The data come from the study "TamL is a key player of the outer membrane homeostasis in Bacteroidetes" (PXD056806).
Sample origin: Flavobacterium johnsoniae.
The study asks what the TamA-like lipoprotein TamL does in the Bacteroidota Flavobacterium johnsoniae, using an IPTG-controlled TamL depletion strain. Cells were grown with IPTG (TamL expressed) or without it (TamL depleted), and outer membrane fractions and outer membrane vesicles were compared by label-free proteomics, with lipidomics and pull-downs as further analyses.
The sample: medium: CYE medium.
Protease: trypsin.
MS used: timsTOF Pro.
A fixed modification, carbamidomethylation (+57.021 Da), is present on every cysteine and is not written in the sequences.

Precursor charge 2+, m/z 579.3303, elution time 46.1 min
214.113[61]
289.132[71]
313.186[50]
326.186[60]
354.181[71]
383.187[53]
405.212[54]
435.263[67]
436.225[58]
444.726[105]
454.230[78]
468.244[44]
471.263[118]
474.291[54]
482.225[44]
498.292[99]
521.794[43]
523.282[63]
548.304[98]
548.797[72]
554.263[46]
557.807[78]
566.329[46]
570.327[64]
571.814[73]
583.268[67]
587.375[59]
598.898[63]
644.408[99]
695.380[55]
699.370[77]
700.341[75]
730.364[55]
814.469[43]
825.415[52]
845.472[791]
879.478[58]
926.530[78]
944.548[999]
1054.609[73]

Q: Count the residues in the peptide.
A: A total of 11 residues.

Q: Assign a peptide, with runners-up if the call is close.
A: NVVSNGLVLDK (99%)

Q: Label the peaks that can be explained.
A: b3 at 313.19; b4-NH3 at 383.19; y4 at 474.29; precursor-H2O 2+ at 570.33; y5 at 587.38; y8 at 845.47; y9-H2O at 926.53; y9 at 944.55

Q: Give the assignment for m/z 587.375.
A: The peak at m/z 587.375 is y5: the last 5 residues (LVLDK), charge 1+.

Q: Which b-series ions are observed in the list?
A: b3.

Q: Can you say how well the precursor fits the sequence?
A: Theory gives m/z 579.3299; the error is then +0.7 ppm.